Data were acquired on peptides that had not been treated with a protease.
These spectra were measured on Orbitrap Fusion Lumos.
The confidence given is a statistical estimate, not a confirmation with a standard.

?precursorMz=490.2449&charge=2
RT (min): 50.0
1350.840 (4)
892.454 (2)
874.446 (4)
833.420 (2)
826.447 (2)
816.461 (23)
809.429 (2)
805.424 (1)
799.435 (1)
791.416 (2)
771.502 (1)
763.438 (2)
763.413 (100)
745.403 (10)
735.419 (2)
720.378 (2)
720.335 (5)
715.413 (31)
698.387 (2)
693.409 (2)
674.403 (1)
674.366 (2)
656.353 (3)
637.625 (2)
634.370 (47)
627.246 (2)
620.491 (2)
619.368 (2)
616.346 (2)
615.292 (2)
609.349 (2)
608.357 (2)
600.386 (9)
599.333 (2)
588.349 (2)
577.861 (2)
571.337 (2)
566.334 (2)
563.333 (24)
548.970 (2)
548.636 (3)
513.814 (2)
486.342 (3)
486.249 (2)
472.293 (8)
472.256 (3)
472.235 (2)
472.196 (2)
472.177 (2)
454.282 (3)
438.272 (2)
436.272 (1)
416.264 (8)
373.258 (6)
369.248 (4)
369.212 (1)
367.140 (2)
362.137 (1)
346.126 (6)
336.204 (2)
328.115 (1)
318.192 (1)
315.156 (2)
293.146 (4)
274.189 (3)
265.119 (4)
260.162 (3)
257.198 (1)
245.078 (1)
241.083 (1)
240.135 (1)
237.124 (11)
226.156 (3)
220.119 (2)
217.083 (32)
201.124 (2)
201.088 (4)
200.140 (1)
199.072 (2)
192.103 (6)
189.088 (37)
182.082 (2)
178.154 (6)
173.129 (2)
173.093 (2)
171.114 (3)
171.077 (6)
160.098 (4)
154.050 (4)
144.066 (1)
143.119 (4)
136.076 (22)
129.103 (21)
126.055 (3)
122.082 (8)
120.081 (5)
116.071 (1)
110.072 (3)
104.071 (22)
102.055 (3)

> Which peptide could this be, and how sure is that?
SEEARFQL
How sure: fairly confident
Runners-up: SEEAFRQL (doubtful)
These differ by one swap of neighbours.

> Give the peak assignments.
imm E (102.06), imm F (120.08), internal-EA-CO (173.09), a2 (189.09), b2-H2O (199.07), internal-EA (201.09), b2 (217.08), y2 (260.16), b3-H2O (328.12), b3 (346.13), y4 (563.33), y5 (634.37), b6 (720.34), y6-H2O (745.40), y6 (763.41), y7-H2O (874.45), y7 (892.45)